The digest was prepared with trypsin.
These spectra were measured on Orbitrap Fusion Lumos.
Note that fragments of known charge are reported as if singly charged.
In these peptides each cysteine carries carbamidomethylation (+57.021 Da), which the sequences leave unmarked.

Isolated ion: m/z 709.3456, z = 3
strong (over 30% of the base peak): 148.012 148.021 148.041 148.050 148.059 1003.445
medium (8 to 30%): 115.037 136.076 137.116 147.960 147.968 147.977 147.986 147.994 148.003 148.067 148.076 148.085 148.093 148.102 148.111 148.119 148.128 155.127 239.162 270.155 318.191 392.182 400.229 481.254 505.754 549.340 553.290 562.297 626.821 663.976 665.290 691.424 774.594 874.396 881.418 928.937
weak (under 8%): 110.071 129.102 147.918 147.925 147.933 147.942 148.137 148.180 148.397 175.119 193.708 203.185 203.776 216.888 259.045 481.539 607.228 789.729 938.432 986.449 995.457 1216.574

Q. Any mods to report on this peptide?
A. Yes, this peptide carries a heavy SILAC label on K1, a heavy SILAC label on K8 and a heavy SILAC label on K17.

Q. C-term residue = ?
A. It is lysine (K).

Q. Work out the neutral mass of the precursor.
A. The neutral mass is 2125.015 Da, from (m/z − 1.00728) × 3.

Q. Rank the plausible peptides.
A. K[Label:13C(6)15N(2)]NNHQEDK[Label:13C(6)15N(2)]IEFDNEVDK[Label:13C(6)15N(2)]
Reliability: 99%

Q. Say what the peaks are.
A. immonium H at 110.071, y1-H2O at 137.116, y1 at 155.127, y2 at 270.155, b8(2+) at 505.754, b9-H2O(2+) at 553.290, b9(2+) at 562.297, b10(2+) at 626.821, y16(3+) at 663.976, b7 at 874.396, y14(2+) at 881.418, b15(2+) at 928.937, y15(2+) at 938.432, b16(2+) at 986.449, y16(2+) at 995.457, y8 at 1003.445